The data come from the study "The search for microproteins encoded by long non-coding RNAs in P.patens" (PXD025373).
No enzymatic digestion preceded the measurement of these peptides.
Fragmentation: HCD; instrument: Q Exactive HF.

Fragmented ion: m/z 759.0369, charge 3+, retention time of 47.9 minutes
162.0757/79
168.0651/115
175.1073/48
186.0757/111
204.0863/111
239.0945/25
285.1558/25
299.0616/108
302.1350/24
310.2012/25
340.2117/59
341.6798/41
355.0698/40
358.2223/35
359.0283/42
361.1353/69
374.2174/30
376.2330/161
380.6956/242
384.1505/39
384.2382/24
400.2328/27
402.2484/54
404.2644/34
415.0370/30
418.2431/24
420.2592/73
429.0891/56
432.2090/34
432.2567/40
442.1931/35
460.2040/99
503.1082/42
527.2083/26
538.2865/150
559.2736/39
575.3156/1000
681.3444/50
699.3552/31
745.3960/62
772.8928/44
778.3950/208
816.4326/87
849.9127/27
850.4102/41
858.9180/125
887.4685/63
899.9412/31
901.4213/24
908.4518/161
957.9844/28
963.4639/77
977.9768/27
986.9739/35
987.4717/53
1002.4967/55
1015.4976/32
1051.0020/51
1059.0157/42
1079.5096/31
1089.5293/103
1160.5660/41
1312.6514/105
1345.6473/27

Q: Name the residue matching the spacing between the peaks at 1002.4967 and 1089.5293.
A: The separation is 87.0326, consistent with serine (S) at residue mass 87.0320.

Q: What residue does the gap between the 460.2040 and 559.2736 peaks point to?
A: Observed 99.0696, residue mass 99.0684, matched to valine (V).

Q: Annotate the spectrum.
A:
| m/z | ion |
|---|---|
| 908.4518 | y19++ |
| 858.9180 | y18++ |
| 1089.5293 | y11 |
| 460.2040 | b5 |
| 816.4326 | y8 |
| 361.1353 | b4 |
| 887.4685 | y9 |
| 745.3960 | y7 |
| 1002.4967 | y10 |
| 987.4717 | b21++ iso1 |
| 1051.0020 | b22++ |
| 175.1073 | y2 |
| 772.8928 | y16++ |
| 1059.0157 | y22++ |
| 850.4102 | y18-NH3++ |
| 1160.5660 | y12 |
| 559.2736 | b6 |
| 986.9739 | b21++ |
| 442.1931 | b5-H2O |
| 432.2090 | a5 |
| 1015.4976 | y21++ |
| 1079.5096 | b23++ |
| 899.9412 | y19-NH3++ |
| 957.9844 | y20++ |
| 849.9127 | y18-H2O++ |
| 1345.6473 | y14 |
| 285.1558 | y3-H2O |
| 302.1350 | int. SDV |

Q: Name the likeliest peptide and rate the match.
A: ASSDVVGDAKNAASDAANRATQGV, 0.99

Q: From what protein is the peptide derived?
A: Uncharacterized protein (LOC112294793, A9RSY6), residues 289 to 312.

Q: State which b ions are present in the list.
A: b4, b5, b6, b21, b22 and b23.

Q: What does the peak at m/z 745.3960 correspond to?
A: m/z 745.3960 represents y7, namely the last 7 residues (NRATQGV), charge 1+.